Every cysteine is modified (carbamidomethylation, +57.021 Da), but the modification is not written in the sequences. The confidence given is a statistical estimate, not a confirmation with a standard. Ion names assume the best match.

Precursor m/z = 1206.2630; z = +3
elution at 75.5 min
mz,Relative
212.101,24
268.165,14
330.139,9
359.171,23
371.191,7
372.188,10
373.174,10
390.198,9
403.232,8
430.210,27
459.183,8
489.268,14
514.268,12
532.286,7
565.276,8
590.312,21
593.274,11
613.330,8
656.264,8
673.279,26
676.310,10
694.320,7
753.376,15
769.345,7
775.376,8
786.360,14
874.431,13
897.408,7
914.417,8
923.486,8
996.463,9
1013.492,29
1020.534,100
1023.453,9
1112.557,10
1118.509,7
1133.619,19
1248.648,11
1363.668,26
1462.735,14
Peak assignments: 212.101 is int(PN) | 268.165 is int(LPG) | 330.139 is int(NSQ) | 359.171 is int(PNF) | 371.191 is int(QEL) | 372.188 is y3-H2O+ | 373.174 is y3-NH3+ | 390.198 is y3+ | 430.210 is int(PNFA) | 459.183 is int(NSQE) | 489.268 is y4+ | 590.312 is y5+ | 593.274 is int(PNFAY) | 673.279 is b6+ | 694.320 is int(PNFAYT) | 753.376 is y6+ | 769.345 is b7-NH3+ | 786.360 is b7+ | 897.408 is b8-NH3+ | 914.417 is b8+ | 923.486 is y8+ | 996.463 is b9-NH3+ | 1013.492 is b9+ | 1020.534 is y9+ | 1112.557 is b10+ | 1133.619 is y10+ | 1248.648 is y11+ | 1363.668 is y12+ | 1462.735 is y13+
Best candidate: DVNSQELQVVSYVPNFAYTVDDLPGLYTVQDK
How sure: strong
Mods: none; Chemical formula: C163H246N38O55; Precursor mass error: +1.4 ppm; Bond coverage: 15 of 31; Measured neutral mass: 3615.767 Da; Order taken from the database: D1-E6, S11-T19, G25-L26, Q30-K32

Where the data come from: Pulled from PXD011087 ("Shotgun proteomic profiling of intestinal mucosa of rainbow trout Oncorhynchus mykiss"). Organism of origin: Oncorhynchus mykiss. Experimental condition: material: posterior intestinal mucosa; treatment: mock exposure (sterile tryptic soya broth); time: 3 days post exposure; extract: FASP tryptic digest. Peptides were generated by digestion with trypsin. Mass spectrometer used: TripleTOF 5600.